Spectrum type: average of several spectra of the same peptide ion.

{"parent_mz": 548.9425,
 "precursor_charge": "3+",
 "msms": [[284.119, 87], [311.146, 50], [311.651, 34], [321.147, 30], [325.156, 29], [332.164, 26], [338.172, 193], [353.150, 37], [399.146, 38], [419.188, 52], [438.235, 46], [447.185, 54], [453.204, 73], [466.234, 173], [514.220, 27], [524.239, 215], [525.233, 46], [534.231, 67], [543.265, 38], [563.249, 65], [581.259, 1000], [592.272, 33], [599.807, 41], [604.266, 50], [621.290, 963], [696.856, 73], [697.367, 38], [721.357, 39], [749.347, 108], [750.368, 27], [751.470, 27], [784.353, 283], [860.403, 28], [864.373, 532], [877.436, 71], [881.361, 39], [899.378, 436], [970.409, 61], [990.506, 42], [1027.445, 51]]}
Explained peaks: y7 = 877.436, y8 = 990.506, y10 2+ = 599.807, y12 2+ = 696.856, b4 = 447.185, y7-NH3 = 860.403, b7-H2O = 750.368, prec-NH3 3+ = 543.265, y12 2+ 13C = 697.367
Peptide call: HDPPHALQEWTSVK (fairly high)
Modifications: none
Matched intensity: 8%
Bond coverage: 4 of 13
Order not fixed by the main ion series: H1-D2, H5-A6, Q8-K14

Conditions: The sample was sourced from Zea mays. Note that fragmentation was by CID.